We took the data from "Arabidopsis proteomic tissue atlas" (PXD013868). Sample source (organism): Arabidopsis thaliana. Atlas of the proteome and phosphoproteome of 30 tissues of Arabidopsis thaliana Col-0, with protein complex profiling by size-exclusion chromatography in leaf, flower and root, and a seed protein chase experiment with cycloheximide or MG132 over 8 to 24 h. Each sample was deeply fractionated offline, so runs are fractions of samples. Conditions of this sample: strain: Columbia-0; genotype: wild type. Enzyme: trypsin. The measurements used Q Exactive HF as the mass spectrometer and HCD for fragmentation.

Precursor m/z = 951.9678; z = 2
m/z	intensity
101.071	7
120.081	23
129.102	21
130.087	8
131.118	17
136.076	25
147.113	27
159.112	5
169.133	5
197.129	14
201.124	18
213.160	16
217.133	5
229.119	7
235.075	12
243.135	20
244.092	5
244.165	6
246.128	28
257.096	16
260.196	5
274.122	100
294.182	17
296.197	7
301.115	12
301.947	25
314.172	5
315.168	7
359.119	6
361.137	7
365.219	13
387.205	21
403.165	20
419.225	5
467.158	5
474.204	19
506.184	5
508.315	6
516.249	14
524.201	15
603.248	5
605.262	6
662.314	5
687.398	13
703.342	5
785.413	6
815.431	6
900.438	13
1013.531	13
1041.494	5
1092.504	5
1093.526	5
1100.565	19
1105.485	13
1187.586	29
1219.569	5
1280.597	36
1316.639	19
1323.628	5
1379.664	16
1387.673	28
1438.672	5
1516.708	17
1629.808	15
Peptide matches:
1) IC[+57.0215]IEAESSLDYNTIFK | 90%
Molecular formula: C84H131N19O29S
Bonds covered: 12 of 15
Residues whose order the peaks leave open: I1-C2, Y11-N12, T13-I14
Marked peaks: {"imm(F)": 120.081, "y1-H2O": 129.102, "y1-NH3": 130.087, "imm(Y)": 136.076, "y1": 147.113, "int. SL": 201.124, "int. LD": 229.119, "int. IE": 243.135, "a2": 246.128, "b2": 274.122, "y2": 294.182, "int. IEA": 314.172, "b3": 387.205, "int. C[+57.0215]IE": 403.165, "int. C[+57.0215]IEA": 474.204, "y4": 508.315, "b4": 516.249, "y6": 785.413, "y7": 900.438, "y8": 1013.531, "y9": 1100.565, "y10": 1187.586, "y11": 1316.639, "y12": 1387.673, "y13": 1516.708, "y14": 1629.808}